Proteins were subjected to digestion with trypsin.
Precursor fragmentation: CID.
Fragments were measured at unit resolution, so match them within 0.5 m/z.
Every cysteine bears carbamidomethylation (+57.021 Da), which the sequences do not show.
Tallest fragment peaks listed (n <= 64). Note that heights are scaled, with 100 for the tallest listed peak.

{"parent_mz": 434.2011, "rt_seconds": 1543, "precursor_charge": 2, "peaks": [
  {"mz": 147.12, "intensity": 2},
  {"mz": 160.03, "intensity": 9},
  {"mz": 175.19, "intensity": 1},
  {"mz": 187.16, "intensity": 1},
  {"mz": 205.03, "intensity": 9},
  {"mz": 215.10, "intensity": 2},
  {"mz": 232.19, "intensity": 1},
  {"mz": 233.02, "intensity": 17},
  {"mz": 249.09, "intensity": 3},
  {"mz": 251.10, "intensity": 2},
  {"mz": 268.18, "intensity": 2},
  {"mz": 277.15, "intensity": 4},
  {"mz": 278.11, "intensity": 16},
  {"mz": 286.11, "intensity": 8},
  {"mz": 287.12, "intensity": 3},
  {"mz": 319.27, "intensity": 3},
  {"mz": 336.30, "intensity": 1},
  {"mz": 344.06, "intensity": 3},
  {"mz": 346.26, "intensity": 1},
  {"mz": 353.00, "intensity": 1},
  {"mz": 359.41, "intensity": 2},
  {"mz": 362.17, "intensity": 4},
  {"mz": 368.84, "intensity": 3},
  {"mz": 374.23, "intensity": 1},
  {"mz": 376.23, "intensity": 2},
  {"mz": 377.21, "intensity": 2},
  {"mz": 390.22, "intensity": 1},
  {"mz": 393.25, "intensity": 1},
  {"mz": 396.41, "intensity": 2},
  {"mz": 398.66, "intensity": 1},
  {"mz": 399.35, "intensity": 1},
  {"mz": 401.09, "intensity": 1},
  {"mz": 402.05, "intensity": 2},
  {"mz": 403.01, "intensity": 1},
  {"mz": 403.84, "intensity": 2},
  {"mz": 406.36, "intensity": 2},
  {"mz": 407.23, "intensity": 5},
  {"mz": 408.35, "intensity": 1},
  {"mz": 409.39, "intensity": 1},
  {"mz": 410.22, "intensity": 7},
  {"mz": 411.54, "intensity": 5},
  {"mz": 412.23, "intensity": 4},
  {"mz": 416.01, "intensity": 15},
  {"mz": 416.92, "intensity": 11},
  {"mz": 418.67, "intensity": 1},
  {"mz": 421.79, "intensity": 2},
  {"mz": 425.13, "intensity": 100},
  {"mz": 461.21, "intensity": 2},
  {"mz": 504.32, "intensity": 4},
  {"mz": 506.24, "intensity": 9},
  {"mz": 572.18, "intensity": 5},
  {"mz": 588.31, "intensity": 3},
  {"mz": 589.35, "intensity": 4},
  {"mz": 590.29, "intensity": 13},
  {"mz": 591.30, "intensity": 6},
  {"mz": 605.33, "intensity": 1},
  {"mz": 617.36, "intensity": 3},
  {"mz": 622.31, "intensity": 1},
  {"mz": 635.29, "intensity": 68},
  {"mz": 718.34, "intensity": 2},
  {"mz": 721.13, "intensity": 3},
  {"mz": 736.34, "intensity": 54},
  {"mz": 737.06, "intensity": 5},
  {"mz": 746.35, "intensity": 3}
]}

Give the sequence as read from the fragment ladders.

Neutral mass 866.388 Da (precursor m/z 434.2011, 2+).

y series, read from the C-terminus, starting from water plus a proton (19.018):
y2 278.11: +259.09 = maybe C(+57.02) + V, or K/Q + M; order not shown
y3 407.23: +129.12 = E
y4 506.24: +99.01 = V
y5 635.29: +129.05 = E
y6 736.34: +101.05 = T
Delta mass, final y ion to intact peptide (MH+): 131.05 = M

Take a proton (1.007) as the start and read the b series from the N-terminus:
b2 233.02: +232.01 = maybe M + T; order not shown
b3 362.17: +129.15 = E
b4 461.21: +99.04 = V
b5 590.29: +129.08 = E
b6 721.13: +130.84 = M
From the end of the b ladder to the whole peptide (MH+, less water): 128.25 = K/Q

The matched sequence, MTEVEMK, has a theoretical mass of 866.388 Da. Caveat: nothing in these steps tells K from Q.

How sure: near certain, 99%
Interpreted peaks:
* 278.11 = y2+
* 407.23 = y3+
* 506.24 = y4+
* 635.29 = y5+
* 736.34 = y6+
* 233.02 = b2+
* 362.17 = b3+
* 461.21 = b4+
* 590.29 = b5+
* 721.13 = b6+
* 617.36 = y5-H2O+
* 215.10 = b2-H2O+
* 344.06 = b3-H2O+
* 572.18 = b5-H2O+
* 205.03 = a2+
* 425.13 = prec-H2O++
* 408.35 = y3+ isotope
* 591.30 = b5+ isotope